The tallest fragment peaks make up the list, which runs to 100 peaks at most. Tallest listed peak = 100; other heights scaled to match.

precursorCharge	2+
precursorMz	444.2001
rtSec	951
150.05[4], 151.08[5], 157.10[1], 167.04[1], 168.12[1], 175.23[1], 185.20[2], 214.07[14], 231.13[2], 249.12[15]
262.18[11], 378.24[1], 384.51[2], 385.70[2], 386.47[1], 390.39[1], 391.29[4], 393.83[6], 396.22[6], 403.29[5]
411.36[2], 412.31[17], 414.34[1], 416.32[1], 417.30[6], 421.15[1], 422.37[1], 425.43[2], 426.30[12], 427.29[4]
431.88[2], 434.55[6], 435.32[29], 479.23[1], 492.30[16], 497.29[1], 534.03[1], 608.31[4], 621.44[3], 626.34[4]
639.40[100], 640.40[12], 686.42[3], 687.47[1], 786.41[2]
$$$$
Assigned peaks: {"b2": 249.12, "y2": 262.18, "y3": 391.29, "y6^2+": 393.83, "b3": 396.22, "parent-18^2+": 435.32, "y4": 492.30, "b4": 497.29, "b5-18": 608.31, "y5-18": 621.44, "b5": 626.34, "y5": 639.40, "y5 isotope": 640.40}
Top candidate: TM(ox)FTESR
P(correct): 0.99
Formula: C36H58N10O14S
Monoisotopic mass: 886.3855 Da
Error: +0.2 ppm
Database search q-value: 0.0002
From protein: Type IV pilin N-terminal domain-containing protein (JK351_15115, A0A8T5CSQ4)
Observed mass: 886.386 Da
Residues whose order the peaks leave open: S6-R7

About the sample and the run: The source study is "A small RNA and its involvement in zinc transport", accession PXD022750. Organism(s): Haloferax volcanii. Experimental condition: strain: H66; genotype: wild type; material: cells; extract: cytosolic fraction; medium: Hv-Ca medium with uracil; time: exponential phase (OD650 0.6-0.74). The protease here was trypsin. Spectra were acquired by CID fragmentation; the instrument was LTQ Orbitrap Velos. Fragment m/z values are accurate only to about 0.5.